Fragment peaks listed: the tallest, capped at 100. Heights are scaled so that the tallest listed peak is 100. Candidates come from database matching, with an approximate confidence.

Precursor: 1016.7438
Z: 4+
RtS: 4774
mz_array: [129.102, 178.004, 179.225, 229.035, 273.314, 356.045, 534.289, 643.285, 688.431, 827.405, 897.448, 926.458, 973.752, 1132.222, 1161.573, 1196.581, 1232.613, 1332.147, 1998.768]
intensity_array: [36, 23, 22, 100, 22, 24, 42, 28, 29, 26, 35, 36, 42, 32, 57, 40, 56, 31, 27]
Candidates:
- KPQGTSNNVSDSSVSLAAGVHC[Carbamidomethyl]DRPSIPASFPEHPAFLS, 0.60
- none of these, 0.40
Annotated peaks: 534.289: y5+ | 897.448: y8+ | 1196.581: y22++ | 1332.147: y25++ | 827.405: b8+ | 926.458: b9+ | 643.285: b13-NH3++

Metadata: The sample material stems from Homo sapiens. Sample conditions: material: frontal cortex; clinical group: Alzheimer's disease. Proteins were cut into peptides with Lys-N. MS instrument: Orbitrap Eclipse | fragmentation: HCD.